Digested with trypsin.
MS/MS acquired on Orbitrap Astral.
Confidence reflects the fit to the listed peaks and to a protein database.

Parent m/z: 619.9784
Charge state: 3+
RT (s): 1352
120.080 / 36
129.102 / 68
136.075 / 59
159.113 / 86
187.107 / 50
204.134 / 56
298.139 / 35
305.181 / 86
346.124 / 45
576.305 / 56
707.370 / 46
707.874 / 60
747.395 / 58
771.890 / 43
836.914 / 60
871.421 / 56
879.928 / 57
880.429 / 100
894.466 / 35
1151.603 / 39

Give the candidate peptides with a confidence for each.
{"VSEEYVEKFTNGAVTGK": 0.99}

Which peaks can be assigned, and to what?
120.080 = imm(F); 129.102 = y1-H2O; 136.075 = imm(Y); 159.113 = a2; 187.107 = b2; 204.134 = y2; 298.139 = b3-H2O; 305.181 = y3; 346.124 = int SEE; 576.305 = y11²⁺; 707.370 = y13²⁺; 707.874 = y13²⁺+i; 747.395 = y8; 771.890 = y14²⁺; 871.421 = y16-NH3²⁺; 879.928 = y16²⁺; 880.429 = y16²⁺+i; 894.466 = y9; 1151.603 = y11